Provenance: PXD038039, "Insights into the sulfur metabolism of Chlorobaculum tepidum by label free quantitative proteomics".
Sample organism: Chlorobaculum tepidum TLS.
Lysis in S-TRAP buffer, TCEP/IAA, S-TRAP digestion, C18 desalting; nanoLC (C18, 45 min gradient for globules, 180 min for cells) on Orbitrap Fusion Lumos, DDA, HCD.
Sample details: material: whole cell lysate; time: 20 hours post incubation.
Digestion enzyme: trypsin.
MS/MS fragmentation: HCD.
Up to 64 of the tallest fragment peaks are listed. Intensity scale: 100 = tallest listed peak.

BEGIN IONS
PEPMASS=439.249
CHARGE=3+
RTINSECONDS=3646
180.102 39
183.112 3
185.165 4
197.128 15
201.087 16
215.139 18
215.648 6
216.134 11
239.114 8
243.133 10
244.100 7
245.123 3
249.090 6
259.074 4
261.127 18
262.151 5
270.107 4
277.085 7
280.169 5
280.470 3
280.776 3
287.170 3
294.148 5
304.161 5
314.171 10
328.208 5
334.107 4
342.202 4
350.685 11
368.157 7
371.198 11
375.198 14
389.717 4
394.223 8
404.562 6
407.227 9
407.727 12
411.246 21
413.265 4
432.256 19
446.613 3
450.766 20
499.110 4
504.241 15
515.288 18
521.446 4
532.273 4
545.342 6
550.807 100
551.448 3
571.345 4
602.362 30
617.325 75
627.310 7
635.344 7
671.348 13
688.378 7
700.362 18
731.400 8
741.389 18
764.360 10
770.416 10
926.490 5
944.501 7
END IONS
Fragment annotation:
* 215.648 = y(3)++
* 216.134 = b(2)
* 280.169 = y(4)++
* 287.170 = b(3)
* 314.171 = internal-AEL
* 342.202 = internal-ELV
* 394.223 = y(6)++
* 413.265 = y(3)-NH3
* 450.766 = y(7)++
* 515.288 = y(8)++
* 550.807 = y(9)++
* 671.348 = y(5)-NH3
* 688.378 = y(5)
* 770.416 = y(6)-NH3
Peptide candidates:
* SKAELVEEVRR [99%]
Mods: none
Calculated mass: 1314.7256 Da
Bond coverage: 7 of 10
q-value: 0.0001
Protein match: Type I restriction enzyme endonuclease subunit (hsdR, Q8KBB1)
Protein positions: 947-957
Measured neutral mass: 1314.725 Da
Residues whose order the peaks leave open: S1-K2, V9-R11
Likely also present: M[+15.9949]EGLGISR, charge 2, m/z 439.73; its peaks: y(2) 262.151, b(2) 277.085, b(3) 334.107, y(4) 432.256, y(5) 545.342, y(6) 602.362, y(7) 731.400